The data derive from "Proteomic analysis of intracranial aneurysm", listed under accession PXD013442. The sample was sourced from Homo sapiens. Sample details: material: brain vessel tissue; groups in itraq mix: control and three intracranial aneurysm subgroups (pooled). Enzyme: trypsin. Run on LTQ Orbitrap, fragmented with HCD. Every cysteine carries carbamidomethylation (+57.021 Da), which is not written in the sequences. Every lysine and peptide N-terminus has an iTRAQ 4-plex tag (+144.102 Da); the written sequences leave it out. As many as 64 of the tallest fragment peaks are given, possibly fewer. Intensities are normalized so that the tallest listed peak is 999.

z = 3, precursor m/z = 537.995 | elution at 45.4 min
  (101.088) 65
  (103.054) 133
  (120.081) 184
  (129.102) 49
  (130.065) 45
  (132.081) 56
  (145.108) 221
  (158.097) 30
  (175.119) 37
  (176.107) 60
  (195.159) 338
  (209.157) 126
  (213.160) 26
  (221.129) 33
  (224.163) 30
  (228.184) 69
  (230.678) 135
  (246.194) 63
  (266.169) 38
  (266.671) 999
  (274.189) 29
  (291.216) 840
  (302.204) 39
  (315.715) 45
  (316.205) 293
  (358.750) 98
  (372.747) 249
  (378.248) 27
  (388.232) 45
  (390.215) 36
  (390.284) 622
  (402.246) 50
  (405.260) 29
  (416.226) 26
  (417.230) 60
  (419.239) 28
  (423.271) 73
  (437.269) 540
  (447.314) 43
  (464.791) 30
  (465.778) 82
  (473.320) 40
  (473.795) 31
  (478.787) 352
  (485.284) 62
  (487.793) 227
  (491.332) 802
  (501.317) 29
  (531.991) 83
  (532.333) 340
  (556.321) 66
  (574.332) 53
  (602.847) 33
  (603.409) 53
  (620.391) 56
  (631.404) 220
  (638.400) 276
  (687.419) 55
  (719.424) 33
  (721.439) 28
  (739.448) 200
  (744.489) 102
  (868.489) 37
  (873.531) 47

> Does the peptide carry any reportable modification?
No, none to report.

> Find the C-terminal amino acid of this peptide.
Lysine, i.e. K.

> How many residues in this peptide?
10 residues long.

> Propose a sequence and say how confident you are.
KDVLETFTVK
How sure: 0.99

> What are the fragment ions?
291.216 (y1), 390.284 (y2), 491.332 (y3), 638.400 (y4), 739.448 (y5), 868.489 (y6), 209.157 (b1++), 532.333 (b2), 266.671 (b2++), 631.404 (b3), 316.205 (b3++), 744.489 (b4), 372.747 (b4++), 873.531 (b5), 437.269 (b5++), 487.793 (b6++), 274.189 (y1-NH3), 473.320 (y3-H2O), 620.391 (y4-H2O), 721.439 (y5-H2O), 478.787 (b6-H2O++), 602.847 (b8-H2O++), 603.409 (a3), 531.991 (prec-H2O+++), 213.160 (internal-VL), 120.081 (immonium F), 145.108 (intact tag)

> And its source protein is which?
CD9 antigen (CD9, P21926), residues 170 to 179.

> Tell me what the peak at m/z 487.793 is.
Peak at m/z 487.793, assigned b6++: the first 6 residues (KDVLET), charge 2+.

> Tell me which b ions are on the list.
b1, b2, b3, b4, b5 and b6.

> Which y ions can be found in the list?
y1, y2, y3, y4, y5 and y6.